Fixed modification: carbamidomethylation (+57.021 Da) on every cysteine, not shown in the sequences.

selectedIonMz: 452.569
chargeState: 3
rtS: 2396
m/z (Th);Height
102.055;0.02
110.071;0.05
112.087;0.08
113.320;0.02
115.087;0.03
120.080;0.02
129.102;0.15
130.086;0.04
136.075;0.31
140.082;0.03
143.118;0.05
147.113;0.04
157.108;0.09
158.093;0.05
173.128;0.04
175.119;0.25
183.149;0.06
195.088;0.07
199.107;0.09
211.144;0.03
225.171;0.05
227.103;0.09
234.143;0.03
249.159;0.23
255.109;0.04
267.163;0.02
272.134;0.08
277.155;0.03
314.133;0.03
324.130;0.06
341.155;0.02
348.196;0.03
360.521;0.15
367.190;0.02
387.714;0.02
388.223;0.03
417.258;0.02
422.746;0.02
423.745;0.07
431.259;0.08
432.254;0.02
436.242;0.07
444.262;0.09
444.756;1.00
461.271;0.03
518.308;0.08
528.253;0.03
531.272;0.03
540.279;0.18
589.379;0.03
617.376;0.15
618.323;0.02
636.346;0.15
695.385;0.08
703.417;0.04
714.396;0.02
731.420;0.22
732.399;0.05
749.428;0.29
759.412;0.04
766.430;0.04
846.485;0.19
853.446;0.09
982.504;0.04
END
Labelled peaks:
- 147.11: y1
- 234.14: y2
- 461.27: y5
- 695.39: y7
- 348.20: y7²⁺
- 766.43: y8
- 853.45: y9
- 982.50: y10
- 540.28: y11²⁺
- 360.52: y11³⁺
- 277.16: b2
- 129.10: y1-H2O
- 130.09: y1-NH3
- 531.27: y11-H2O²⁺
- 249.16: a2
- 314.13: PES internal
- 102.06: E immonium
- 110.07: H immonium
- 136.08: Y immonium
Match: YLPESAPHGAVSK
Chance of being right: 99%
Modified residues: none
Formula: C61H94N16O19
Calculated monoisotopic mass: 1354.6881 Da
Explained intensity: 29%
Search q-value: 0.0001
Observed mass: 1354.685 Da
Apparently also in the isolation window: RIFTVNR, charge 2, m/z 453.27; its peaks: y1 175.12, b4 518.31, b5 617.38, y5 636.35, b6 731.42, y6 749.43

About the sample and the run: Protease for the digest: trypsin. Instrument and fragmentation method: Orbitrap Exploris 480, HCD.